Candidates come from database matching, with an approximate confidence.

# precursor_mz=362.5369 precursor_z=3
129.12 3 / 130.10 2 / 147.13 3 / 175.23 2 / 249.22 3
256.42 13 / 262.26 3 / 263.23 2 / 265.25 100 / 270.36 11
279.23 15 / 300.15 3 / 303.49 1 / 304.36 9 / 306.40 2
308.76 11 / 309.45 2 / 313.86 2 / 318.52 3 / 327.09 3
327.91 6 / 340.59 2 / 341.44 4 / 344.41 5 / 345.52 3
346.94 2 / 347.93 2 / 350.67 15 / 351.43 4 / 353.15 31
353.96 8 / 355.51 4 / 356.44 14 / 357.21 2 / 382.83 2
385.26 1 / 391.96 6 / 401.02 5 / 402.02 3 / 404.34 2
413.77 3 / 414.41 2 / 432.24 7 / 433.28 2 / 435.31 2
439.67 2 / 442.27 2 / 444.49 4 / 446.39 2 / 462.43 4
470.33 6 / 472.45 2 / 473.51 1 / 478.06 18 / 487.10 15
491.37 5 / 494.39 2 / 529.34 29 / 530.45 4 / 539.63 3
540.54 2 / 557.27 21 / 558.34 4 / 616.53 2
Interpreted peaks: 175.23: y1 +R; 304.36: y2 +E; 432.24: y3 +Q; 529.34: y4 +P; 265.25: y4 2+; 308.76: y5 2+ +S; 487.10: y8 2+ +KDL; 470.33: b4; 557.27: b5 +S; 279.23: b5 2+; 270.36: b5-H2O 2+; 433.28: y3 isotope; 530.45: y4 isotope; 558.34: b5 isotope
Sequence: IKDLSPQER
How sure: confident, 99%
Other candidates: none
Molecular formula: C46H80N14O16
Calculated monoisotopic mass: 1084.5877 Da
Precursor mass error: +1.1 ppm
Explained intensity: 52%
Observed mass: 1084.589 Da
Order not shown by the fragments: K2-L4

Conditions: Species in the dataset: Bathymodiolus thermophilus and Bathymodiolus azoricus. Experimental condition: material: gill tissue. The proteins had been digested by trypsin. MS2 resolution: low (0.5 m/z tolerance).